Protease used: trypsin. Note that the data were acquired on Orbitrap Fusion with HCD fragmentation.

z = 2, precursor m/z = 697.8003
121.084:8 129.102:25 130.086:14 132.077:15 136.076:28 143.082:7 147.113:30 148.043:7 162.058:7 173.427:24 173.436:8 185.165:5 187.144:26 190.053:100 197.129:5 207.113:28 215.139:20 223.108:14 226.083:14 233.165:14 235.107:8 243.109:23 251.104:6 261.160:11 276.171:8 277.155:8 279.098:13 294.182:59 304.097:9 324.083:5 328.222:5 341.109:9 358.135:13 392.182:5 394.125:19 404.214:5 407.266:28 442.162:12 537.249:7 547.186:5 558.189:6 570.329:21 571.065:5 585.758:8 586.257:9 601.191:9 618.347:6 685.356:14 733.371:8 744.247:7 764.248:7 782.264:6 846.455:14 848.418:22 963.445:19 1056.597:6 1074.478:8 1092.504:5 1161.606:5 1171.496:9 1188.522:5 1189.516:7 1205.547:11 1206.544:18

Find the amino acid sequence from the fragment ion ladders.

Neutral mass 1393.586 Da (precursor m/z 697.8003, 2+).

y series (read from the C-terminus; start 19.018, water plus a proton):
y1 147.113: +128.095 = K
y2 294.182: +147.069 = F
y3 407.266: +113.084 = L/I
y4 570.329: +163.063 = Y
y5 685.356: +115.027 = D
y6 848.418: +163.062 = Y
y7 963.445: +115.027 = D
y9 1205.547: +242.102 = perhaps N + Q (order unknown)
Beyond the last y ion, up to the whole peptide (MH+): 189.05 = M(+15.99) with the terminal +42.01

In the b series, reading runs from the N-terminus and begins at a proton (1.007):
b1 190.053: +189.046 = M(+15.99) with the terminal +42.01
b2 304.097: +114.044 = N
b4 547.186: +243.089 = perhaps D + Q, or E + N, or G + W (order unknown)

From b 304.097, y 963.445 and the neutral mass: 128.06 = Q

The matching sequence is [Acetyl]-M[Oxidation]NQDYDYLFK, which has a calculated mass of 1393.586 Da. The mass differences alone cannot distinguish L from I.

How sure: 99%
Peaks accounted for: 147.113 [y1 +K], 294.182 [y2 +F], 407.266 [y3 +L], 570.329 [y4 +Y], 685.356 [y5 +D], 848.418 [y6 +Y], 963.445 [y7 +D], 1205.547 [y9 +NQ], 190.053 [b1 +[Acetyl]-M[Oxidation]], 304.097 [b2 +N], 547.186 [b4 +QD], 129.102 [y1-H2O], 130.086 [y1-NH3], 276.171 [y2-H2O], 277.155 [y2-NH3], 1074.478 [y8-NH3], 537.249 [y8-H2O²⁺], 1188.522 [y9-NH3], 162.058 [a1], 233.165 [LF-CO internal], 243.109 [NQ internal], 251.104 [DY-CO internal], 261.160 [LF internal], 279.098 [DY internal], 358.135 [NQD internal], 392.182 [DYL internal], 394.125 [DYD internal], 442.162 [YDY internal], 136.076 [imm. Y], 1189.516 [y9-NH3+i]
Another precursor seems to contribute: SFDSLLDTLQEK, 2+, precursor 698.35. Ions: 235.107 [b2], 404.214 [y3], 618.347 [y5], 733.371 [y6], 846.455 [y7], 1161.606 [y10]